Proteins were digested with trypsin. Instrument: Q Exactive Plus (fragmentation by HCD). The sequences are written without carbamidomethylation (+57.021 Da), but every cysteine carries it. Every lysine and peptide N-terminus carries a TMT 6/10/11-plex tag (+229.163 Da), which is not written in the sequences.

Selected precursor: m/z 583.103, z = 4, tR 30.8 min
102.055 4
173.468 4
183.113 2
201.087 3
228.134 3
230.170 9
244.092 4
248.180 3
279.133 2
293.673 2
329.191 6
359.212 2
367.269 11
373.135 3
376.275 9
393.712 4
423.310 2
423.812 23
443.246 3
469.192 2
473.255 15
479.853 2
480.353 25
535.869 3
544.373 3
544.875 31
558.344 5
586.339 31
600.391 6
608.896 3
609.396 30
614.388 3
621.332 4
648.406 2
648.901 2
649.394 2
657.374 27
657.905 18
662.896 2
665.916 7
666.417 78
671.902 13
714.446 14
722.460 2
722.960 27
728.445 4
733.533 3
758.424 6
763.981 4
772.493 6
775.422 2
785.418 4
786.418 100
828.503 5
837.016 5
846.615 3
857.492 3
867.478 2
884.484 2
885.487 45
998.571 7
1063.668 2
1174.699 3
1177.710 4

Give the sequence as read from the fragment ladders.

At charge 4+, a precursor m/z of 583.103 gives a neutral mass of 2328.383 Da.

y ladder, read from the C-terminal end, beginning with water plus a proton (19.018):
y1 376.275: +357.257 = K(+229.16)
y2 733.533: +357.258 = K(+229.16)
y3 846.615: +113.082 = L/I
MH+ - last y ion: 1482.78 = an unassigned stretch

b ions in order from the N-terminus, measured from a proton (1.007):
b1 359.212: +358.205 = E with the terminal +229.16
b2 473.255: +114.043 = N
b3 586.339: +113.084 = L/I
b4 657.374: +71.035 = A
b5 786.418: +129.044 = E
b6 885.487: +99.069 = V
b7 998.571: +113.084 = L/I

Between the cleavages of b 998.571 and y 846.615, by the precursor mass: 485.21 = an unassigned stretch

Combined: ENLAEVL(485.21 Da)LKK. These steps give only the mass of each gap. Leu and Ile weigh the same, so both are written L.

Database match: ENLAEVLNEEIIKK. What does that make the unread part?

NEEI accounts for the 485.21 gap (calc. 485.212).
The peptide's calculated mass is 2328.387 Da.

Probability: 0.99
Explained peaks:
102.055	immonium E
201.087	int AE
228.134	int NL
230.170	intact tag
244.092	int NE
359.212	b1+
367.269	y2++
373.135	int NEE
376.275	y1+
423.812	y3++
473.255	b2+
480.353	y4++
535.869	y5-H2O++
544.875	y5++
558.344	y10+++
586.339	b3+
600.391	y6-H2O++
609.396	y6++
657.374	b4+
657.905	y7-NH3++
666.417	y7++
714.446	y8-NH3++
722.960	y8++
733.533	y2+
758.424	a5+
763.981	y9-NH3++
772.493	y9++
786.418	b5+
828.503	y10-NH3++
837.016	y10++
846.615	y3+
857.492	a6+
867.478	b6-H2O+
885.487	b6+
998.571	b7+